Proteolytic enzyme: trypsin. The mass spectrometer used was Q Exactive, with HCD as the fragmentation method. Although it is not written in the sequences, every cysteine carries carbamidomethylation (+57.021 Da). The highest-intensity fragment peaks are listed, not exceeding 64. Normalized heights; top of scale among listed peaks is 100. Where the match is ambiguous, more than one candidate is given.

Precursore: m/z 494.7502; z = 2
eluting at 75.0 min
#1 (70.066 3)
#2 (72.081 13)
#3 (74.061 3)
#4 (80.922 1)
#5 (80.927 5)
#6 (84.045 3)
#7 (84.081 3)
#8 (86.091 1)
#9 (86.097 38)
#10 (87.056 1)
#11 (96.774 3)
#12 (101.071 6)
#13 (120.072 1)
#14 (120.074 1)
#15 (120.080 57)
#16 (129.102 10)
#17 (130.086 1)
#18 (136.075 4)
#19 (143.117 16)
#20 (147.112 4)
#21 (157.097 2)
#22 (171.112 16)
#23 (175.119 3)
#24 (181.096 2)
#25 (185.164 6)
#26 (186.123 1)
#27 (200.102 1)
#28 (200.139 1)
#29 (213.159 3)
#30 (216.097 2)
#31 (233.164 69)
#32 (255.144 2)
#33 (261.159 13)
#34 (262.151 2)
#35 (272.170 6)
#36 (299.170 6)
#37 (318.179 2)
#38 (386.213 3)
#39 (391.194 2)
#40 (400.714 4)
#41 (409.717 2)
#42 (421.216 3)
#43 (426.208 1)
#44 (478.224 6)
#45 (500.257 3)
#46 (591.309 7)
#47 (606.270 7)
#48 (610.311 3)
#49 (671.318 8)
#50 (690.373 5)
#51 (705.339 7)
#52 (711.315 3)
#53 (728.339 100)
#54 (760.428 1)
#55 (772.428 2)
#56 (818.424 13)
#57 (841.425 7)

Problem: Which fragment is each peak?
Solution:
175.119: y1 +R
272.170: y2 +P
386.213: y3 +N
500.257: y4 +N
671.318: y6 +GN
728.339: y7 +G
841.425: y8 +L
421.216: y8^2+
261.159: b2 +FL
318.179: b3 +G
255.144: y2-NH3
711.315: y7-NH3
233.164: a2
143.117: internal-LG-CO
171.112: internal-LG
70.066: imm. P
86.097: imm. L/I
87.056: imm. N
120.080: imm. F

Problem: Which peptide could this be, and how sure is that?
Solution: FLGGNNNPR
Confidence in the match: 99%
Alternatives: -

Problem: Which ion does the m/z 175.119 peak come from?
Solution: The signal at m/z 175.119 is annotated y1: the last residue (R), charge 1+.

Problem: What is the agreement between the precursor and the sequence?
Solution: The theoretical value, m/z 494.7516, yields a relative error of -2.8 ppm.

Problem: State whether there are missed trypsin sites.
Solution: None present.